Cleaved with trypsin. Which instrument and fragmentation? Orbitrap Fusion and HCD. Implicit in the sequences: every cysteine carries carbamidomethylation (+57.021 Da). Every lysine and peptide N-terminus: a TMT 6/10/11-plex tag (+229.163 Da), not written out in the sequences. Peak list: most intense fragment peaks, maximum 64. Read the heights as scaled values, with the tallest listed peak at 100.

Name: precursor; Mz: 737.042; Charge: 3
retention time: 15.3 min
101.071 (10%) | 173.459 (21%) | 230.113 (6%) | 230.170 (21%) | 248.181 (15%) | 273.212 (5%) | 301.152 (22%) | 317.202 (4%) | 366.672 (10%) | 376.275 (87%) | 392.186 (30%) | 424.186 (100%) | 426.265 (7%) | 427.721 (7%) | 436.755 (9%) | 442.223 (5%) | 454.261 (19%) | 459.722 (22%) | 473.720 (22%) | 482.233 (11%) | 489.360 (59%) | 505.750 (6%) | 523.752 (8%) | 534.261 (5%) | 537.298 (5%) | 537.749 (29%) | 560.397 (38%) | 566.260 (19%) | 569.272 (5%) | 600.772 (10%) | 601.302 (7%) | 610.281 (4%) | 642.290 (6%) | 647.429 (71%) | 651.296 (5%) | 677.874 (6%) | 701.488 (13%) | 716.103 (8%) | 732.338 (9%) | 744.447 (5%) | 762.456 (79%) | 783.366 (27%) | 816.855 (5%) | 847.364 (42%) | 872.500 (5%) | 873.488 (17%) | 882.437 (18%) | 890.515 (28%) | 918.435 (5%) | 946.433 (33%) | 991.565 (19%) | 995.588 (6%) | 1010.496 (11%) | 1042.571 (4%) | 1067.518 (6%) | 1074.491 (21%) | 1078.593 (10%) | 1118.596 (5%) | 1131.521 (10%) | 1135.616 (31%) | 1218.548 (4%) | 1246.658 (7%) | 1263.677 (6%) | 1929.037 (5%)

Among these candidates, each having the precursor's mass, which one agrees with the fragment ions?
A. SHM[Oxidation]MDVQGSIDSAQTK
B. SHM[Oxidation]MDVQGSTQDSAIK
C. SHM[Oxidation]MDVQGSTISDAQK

B

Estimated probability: 0.99
Annotation:
424.19,b5++
376.28,y1
762.46,y5
647.43,y4
489.36,y2
847.36,b5
560.40,y3
946.43,b6
1135.62,y9
537.75,b7++
890.52,y6
783.37,b5-CH4SO
301.15,b3++
473.72,b6++
230.17,cleaved tag
1074.49,b7
991.57,y7
566.26,b8++
454.26,b2
882.44,b6-CH4SO
873.49,y6-NH3
1010.50,b7-CH4SO
1131.52,b8
101.07,imm Q
1078.59,y8
600.77,b9-H2O++
366.67,b4++
436.76,y6-H2O++
732.34,b4
601.30,b3
426.27,a2
1246.66,y10-NH3
1067.52,b8-CH4SO
1263.68,y10
230.11,int(TQ)
651.30,b10-H2O++
1118.60,y9-NH3
918.44,a6
537.30,b3-CH4SO
744.45,y5-H2O
872.50,y6-H2O
1218.55,b9
317.20,b1